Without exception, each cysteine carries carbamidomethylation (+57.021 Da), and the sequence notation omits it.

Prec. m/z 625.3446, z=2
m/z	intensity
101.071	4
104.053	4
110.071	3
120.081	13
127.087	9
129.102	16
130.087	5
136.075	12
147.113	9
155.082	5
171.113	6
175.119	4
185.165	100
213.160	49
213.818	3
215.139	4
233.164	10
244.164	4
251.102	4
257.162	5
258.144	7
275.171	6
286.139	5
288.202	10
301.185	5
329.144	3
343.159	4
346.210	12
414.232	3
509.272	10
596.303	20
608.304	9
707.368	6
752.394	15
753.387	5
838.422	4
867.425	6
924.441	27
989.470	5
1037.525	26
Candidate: LVLGDGVSYAQK
Conf.: very strong
Alternative assignments: -
Modifications: none
Molecular formula: C56H92N14O18
Precursor mass error: +2.6 ppm
Share of listed intensity explained: 77%
Species: Dreissena polymorpha
Observed mass: 1248.675 Da
Residues the ladder does not order: L1-V2, G6-V7
Peak labels:
| m/z | ion |
|---|---|
| 101.071 | immonium Q |
| 129.102 | y1-H2O |
| 130.087 | y1-NH3 |
| 136.075 | immonium Y |
| 147.113 | y1 |
| 171.113 | internal LG |
| 185.165 | a2 |
| 213.160 | b2 |
| 251.102 | internal SY |
| 257.162 | y2-H2O |
| 258.144 | y2-NH3 |
| 275.171 | y2 |
| 286.139 | internal LGD |
| 329.144 | internal GDGV |
| 343.159 | internal LGDG |
| 346.210 | y3 |
| 509.272 | y4 |
| 596.303 | y5 |
| 752.394 | y7 |
| 867.425 | y8 |
| 924.441 | y9 |
| 1037.525 | y10 |

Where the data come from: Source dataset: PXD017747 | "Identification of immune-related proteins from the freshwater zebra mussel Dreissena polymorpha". Sample: Dreissena polymorpha. The digestion used trypsin. The instrument was Q Exactive HF.